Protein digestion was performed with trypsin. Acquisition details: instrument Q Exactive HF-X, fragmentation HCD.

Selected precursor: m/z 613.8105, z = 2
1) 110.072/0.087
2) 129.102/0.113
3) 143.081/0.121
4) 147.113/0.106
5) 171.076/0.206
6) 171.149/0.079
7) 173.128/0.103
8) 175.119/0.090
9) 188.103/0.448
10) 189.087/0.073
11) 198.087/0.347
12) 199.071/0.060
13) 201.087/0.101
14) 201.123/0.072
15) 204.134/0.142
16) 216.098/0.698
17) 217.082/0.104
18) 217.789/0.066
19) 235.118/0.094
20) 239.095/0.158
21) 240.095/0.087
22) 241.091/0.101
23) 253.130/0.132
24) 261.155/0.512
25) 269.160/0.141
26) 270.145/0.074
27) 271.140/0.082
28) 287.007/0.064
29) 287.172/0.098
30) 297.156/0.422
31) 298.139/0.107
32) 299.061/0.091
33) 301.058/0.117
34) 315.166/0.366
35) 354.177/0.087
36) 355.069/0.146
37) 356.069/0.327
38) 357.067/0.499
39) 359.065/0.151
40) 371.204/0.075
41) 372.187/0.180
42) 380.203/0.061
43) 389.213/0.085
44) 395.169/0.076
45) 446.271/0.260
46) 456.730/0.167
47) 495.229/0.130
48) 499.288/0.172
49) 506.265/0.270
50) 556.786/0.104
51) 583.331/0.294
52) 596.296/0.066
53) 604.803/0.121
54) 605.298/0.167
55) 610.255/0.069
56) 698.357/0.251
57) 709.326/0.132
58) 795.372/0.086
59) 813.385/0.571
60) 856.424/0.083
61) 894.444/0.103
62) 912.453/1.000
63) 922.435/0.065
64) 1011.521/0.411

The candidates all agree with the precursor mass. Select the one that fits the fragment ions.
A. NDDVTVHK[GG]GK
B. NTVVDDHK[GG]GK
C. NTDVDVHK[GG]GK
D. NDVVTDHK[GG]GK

B, which is NTVVDDHK[GG]GK. Ion matches (b and y): 5 for A, 13 for B, 8 for C and 6 for D.

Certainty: 0.95
Ion assignments: y1 +K (147.113); y2 +G (204.134); y3 +K[GG] (446.271); y4 +H (583.331); y5 +D (698.357); y6 +D (813.385); y7 +V (912.453); y7 2+ (456.730); y8 +V (1011.521); y8 2+ (506.265); y9 2+ +T (556.786); b2 +NT (216.098); b3 +V (315.166); y1-H2O (129.102); y6-H2O (795.372); y7-H2O (894.444); b2-H2O (198.087); b2-NH3 (199.071); b3-H2O (297.156); b3-NH3 (298.139); a2 (188.103); a3 (287.172); p-H2O 2+ (604.803); p-NH3 2+ (605.298); TV-CO internal (173.128); TV internal (201.123); HK[GG] internal (380.203); DHK[GG] internal (495.229); DDHK[GG] internal (610.255); imm. H (110.072)